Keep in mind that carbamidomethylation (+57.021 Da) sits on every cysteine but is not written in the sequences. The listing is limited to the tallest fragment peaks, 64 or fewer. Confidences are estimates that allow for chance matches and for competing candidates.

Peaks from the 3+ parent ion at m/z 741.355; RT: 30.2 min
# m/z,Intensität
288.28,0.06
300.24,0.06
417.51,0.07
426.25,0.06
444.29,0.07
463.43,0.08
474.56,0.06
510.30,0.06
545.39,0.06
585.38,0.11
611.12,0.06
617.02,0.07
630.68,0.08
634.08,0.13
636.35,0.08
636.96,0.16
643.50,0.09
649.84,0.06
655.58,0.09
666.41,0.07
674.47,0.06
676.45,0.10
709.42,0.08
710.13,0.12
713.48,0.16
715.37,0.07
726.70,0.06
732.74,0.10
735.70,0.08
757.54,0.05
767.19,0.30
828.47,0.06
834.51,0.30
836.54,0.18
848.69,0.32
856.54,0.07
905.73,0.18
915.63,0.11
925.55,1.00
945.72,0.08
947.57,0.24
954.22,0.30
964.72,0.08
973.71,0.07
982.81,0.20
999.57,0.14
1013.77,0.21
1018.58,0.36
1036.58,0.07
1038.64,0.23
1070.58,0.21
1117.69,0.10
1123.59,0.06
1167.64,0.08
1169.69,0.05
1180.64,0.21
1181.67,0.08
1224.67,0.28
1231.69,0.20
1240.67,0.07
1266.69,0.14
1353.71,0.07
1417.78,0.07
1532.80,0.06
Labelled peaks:
288.28 → y2
545.39 → y4
674.47 → y5
834.51 → y6
947.57 → y7
474.56 → y7^2
1018.58 → y8
1117.69 → y9
1231.69 → y10
1417.78 → y12
709.42 → y12^2
1532.80 → y13
767.19 → y13^2
848.69 → y14^2
905.73 → y15^2
954.22 → y16^2
735.70 → prec-18^3
Rank 1: GGGGSPNYDSVNVALCEKELR - 99%
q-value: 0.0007
Observed mass: 2221.043 Da
Order taken from the database: G1-S5, S10-V11, K18-E19, L20-R21

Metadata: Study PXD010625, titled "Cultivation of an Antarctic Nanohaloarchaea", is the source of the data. The sample: run type: fraction series; organism: Candidatus Nanohaloarchaeum antarcticus with Halorubrum lacusprofundi (enrichment co-culture); material: cells (whole cell protein extract); extract: SDS-PAGE gel slice, in-gel trypsin digest; fraction: gel slice below 52 kDa. The protease used was trypsin. The experiment used Orbitrap Fusion Lumos as its mass spectrometer. MS2 resolution: low (0.5 m/z tolerance).